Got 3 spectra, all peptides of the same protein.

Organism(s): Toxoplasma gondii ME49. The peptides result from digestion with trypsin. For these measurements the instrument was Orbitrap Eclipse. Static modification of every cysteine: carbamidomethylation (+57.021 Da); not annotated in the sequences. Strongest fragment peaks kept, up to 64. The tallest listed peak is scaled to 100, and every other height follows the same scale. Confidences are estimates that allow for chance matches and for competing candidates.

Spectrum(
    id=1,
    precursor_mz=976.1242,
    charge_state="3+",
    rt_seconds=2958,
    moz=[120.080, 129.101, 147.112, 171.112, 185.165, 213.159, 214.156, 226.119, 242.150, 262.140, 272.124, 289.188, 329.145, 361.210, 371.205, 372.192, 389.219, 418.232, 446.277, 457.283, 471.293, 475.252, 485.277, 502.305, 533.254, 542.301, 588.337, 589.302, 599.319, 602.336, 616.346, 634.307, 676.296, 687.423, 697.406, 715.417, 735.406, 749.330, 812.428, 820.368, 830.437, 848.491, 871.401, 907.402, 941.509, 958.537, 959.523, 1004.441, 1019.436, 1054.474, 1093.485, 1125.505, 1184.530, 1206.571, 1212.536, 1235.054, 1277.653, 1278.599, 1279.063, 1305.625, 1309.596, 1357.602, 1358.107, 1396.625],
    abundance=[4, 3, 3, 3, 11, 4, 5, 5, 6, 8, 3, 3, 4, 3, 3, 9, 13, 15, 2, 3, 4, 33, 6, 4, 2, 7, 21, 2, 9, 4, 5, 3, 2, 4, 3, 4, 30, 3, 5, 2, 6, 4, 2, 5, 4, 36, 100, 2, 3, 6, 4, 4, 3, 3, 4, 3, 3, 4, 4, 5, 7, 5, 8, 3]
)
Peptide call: VLGTSTTSGDRTEPQSPSAFSADTDEAAK
Confidence in the match: high
Peak labels:
m/z 120.080: Imm-F
m/z 129.101: y1-H2O+
m/z 147.112: y1+
m/z 185.165: a2+
m/z 213.159: b2+
m/z 289.188: y3+
m/z 418.232: y4+
m/z 533.254: y5+
m/z 634.307: y6+
m/z 749.330: y7+
m/z 820.368: y8+
m/z 907.402: y9+
m/z 1054.474: y10+
m/z 1125.505: y11+
m/z 1184.530: y23++
m/z 1212.536: y12+
m/z 1235.054: y24++
m/z 1305.625: b13+
m/z 1309.596: y13+
m/z 1357.602: y27++
m/z 1358.107: y27++ M+1
m/z 1396.625: y14+

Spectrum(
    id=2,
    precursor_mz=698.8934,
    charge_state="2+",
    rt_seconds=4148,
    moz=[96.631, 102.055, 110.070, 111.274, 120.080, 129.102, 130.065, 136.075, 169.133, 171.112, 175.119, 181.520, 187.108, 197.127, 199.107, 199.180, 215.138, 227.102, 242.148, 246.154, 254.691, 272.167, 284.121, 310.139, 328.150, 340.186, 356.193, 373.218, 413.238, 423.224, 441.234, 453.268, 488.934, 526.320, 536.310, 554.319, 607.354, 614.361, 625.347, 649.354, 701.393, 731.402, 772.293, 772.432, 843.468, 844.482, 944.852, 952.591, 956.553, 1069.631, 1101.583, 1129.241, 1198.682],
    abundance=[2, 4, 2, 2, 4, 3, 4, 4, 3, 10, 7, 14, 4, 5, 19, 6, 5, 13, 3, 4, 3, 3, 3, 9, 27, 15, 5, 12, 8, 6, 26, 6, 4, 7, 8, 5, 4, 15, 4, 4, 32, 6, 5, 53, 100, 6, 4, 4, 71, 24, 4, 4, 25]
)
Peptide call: TPELLAASGALPTR
Confidence in the match: high
Peak labels:
m/z 102.055: Imm-E
m/z 171.112: a2+
m/z 175.119: y1+
m/z 199.107: b2+
m/z 227.102: internal PE
m/z 242.148: internal GAL
m/z 310.139: b3-H2O+
m/z 328.150: b3+
m/z 340.186: internal PEL
m/z 356.193: y3-NH3+
m/z 373.218: y3+
m/z 413.238: a4+
m/z 423.224: b4-H2O+
m/z 441.234: b4+
m/z 453.268: internal PELL
m/z 526.320: y11-H2O++
m/z 536.310: b5-H2O+
m/z 554.319: b5+
m/z 614.361: y6+
m/z 701.393: y7+
m/z 772.432: y8+
m/z 843.468: y9+
m/z 956.553: y10+
m/z 1069.631: y11+
m/z 1198.682: y12+

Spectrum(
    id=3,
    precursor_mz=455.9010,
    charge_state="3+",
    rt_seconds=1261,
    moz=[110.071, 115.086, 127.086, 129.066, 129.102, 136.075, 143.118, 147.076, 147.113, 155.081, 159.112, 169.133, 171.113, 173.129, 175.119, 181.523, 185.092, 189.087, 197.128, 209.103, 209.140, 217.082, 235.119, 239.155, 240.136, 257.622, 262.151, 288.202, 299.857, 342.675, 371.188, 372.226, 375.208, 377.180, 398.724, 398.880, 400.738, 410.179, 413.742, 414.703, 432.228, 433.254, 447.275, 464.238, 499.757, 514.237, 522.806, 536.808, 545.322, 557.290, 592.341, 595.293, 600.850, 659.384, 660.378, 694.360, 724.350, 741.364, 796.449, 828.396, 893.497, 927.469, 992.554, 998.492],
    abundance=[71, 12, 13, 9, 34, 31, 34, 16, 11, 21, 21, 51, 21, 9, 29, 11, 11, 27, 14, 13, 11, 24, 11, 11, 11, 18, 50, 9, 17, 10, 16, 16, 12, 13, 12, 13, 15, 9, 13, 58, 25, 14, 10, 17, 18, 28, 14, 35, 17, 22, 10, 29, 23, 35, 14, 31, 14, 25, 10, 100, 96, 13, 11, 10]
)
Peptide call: GGGPVAVSGGLHDSR
Confidence in the match: high
Peak labels:
m/z 110.071: Imm-H
m/z 175.119: y1+
m/z 257.622: y4++
m/z 262.151: y2+
m/z 342.675: y6++
m/z 371.188: y7++
m/z 377.180: y3+
m/z 398.880: y12+++
m/z 414.703: y8++
m/z 464.238: y9++
m/z 499.757: y10++
m/z 514.237: y4+
m/z 741.364: y7+
m/z 828.396: y8+
m/z 927.469: y9+
m/z 998.492: y10+

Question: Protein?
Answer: DNA-directed RNA polymerase subunit (POLR1A, S8F472).